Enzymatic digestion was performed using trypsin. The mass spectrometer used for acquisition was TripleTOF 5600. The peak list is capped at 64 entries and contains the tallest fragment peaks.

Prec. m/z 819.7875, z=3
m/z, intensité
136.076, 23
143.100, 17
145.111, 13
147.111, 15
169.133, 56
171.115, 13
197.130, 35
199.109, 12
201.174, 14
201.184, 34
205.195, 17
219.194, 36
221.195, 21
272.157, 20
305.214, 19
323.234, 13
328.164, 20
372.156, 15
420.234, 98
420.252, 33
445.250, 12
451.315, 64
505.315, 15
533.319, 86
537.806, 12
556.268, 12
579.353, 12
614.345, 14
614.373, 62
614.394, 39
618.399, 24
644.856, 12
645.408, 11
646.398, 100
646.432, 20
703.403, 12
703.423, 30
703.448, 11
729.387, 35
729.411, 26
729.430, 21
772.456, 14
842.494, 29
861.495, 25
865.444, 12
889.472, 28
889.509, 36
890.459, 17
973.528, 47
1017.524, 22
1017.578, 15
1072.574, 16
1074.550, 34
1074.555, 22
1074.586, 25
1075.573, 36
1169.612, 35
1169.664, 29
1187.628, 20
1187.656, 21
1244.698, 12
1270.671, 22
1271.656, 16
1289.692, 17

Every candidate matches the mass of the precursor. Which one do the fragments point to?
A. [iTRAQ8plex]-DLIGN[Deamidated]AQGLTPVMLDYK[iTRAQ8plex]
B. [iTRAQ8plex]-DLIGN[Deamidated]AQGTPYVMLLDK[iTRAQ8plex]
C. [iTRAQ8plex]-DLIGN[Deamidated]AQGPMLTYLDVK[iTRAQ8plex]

Pick A, [iTRAQ8plex]-DLIGN[Deamidated]AQGLTPVMLDYK[iTRAQ8plex].

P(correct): 90%
Peak identities: 136.076 = immonium Y; 169.133 = internal-PV-CO; 197.130 = internal-PV; 272.157 = internal-GLT; 420.234 = b(1); 451.315 = y(1); 533.319 = b(2); 614.373 = y(2); 646.398 = b(3); 703.423 = b(4); 729.411 = y(3); 842.494 = y(4); 861.495 = a(6); 889.509 = b(6); 973.528 = y(5); 1074.586 = b(8); 1169.664 = y(7); 1187.656 = b(9); 1270.671 = b(10)-H2O; 1271.656 = b(10)-NH3